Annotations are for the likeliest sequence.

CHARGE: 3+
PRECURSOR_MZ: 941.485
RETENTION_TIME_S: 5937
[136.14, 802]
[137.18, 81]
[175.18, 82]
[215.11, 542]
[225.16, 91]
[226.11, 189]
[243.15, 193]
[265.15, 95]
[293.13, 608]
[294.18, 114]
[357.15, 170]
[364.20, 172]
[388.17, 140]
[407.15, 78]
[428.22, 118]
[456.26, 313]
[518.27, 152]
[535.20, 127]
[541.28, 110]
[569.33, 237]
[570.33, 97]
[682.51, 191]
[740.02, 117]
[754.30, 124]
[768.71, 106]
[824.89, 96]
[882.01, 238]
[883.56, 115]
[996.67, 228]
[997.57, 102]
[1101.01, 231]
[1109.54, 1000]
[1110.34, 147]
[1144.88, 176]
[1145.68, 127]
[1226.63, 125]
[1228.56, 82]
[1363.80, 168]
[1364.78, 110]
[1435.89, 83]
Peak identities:
| m/z | ion |
|---|---|
| 175.18 | y1 +R |
| 518.27 | y4 +TLE |
| 754.30 | y6 +HV |
| 1226.63 | y10 |
| 1363.80 | y11 +H |
| 768.71 | y13 2+ +TA |
| 824.89 | y14 2+ +I |
| 1109.54 | y20 2+ |
| 740.02 | y20 3+ |
| 1144.88 | y21 2+ +A |
| 243.15 | b2 +EI |
| 535.20 | b4 +YE |
| 225.16 | b2-H2O |
| 226.11 | b2-NH3 |
| 388.17 | b3-H2O |
| 407.15 | b8-H2O 2+ |
| 215.11 | a2 |
| 682.51 | y11 2+ or y18-H2O 3+ |
| 883.56 | y7 or b24 3+ |
| 996.67 | y17 2+ or y8 |
| 136.14 | Imm-Y |
| 1364.78 | y11 13C |
Candidate: EIYEAPGAMVLITAHTELEHVTLER
Conf.: very strong, 99%
Calculated mass: 2821.4320 Da | Share of listed intensity explained: 61% | Bonds covered: 10 of 24 | Protein match: Argininosuccinate synthase (argG, A0QYS6) | Precursor neutral mass: 2821.433 Da

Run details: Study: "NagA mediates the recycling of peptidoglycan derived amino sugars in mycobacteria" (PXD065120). Sample species: Mycolicibacterium smegmatis. Conditions of this sample: material: whole cells; medium: Middlebrook 7H9; time: mid-exponential phase (OD600 0.8); genotype: wild type. Protease: trypsin. Instrument | Orbitrap Fusion. Fragment tolerance: 0.5 m/z.